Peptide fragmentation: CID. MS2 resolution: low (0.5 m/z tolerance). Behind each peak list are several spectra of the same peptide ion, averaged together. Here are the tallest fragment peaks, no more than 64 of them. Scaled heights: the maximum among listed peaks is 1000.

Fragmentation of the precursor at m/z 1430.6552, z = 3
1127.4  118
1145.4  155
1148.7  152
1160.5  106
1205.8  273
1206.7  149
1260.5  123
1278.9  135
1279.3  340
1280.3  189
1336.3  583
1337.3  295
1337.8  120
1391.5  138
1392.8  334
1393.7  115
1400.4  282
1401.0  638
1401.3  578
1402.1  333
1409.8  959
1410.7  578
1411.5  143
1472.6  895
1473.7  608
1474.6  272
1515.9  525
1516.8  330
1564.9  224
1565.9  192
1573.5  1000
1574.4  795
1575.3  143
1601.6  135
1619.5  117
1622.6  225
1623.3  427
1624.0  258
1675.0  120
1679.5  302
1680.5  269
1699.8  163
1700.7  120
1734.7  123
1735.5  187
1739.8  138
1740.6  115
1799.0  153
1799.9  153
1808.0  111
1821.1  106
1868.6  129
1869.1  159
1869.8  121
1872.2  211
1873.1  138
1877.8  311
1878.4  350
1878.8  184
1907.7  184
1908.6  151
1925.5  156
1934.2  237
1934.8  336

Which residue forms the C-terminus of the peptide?
Lysine [K].

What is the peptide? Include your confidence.
MMTLAEQQLVDC(cam)AQNFNNHGC(cam)QGGLPSQAFEYILYNK
Conf.: confident

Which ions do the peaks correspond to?
1573.5 y27^2+ | 1409.8 b25^2+ | 1472.6 y12 | 1473.7 y12 isotope | 1336.3 y23^2+ | 1515.9 y26^2+ | 1279.3 y22^2+ | 1877.8 b33^2+ | 1679.5 y29^2+ | 1400.4 y24^2+ | 1205.8 y21^2+ | 1934.2 b34^2+ | 1622.6 y28^2+ | 1872.2 y32^2+ | 1907.7 y33^2+ | 1699.8 y15 | 1145.4 b10 | 1148.7 y20^2+ | 1601.6 b29^2+ or b14-H2O | 1260.5 b11 | 1675.0 b30^2+ | 1700.7 y15 isotope | 1821.1 b32^2+ | 1160.5 y9

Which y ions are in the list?
y9, y12, y15, y20, y21, y22, y23, y24, y26, y27, y28, y29, y32 and y33.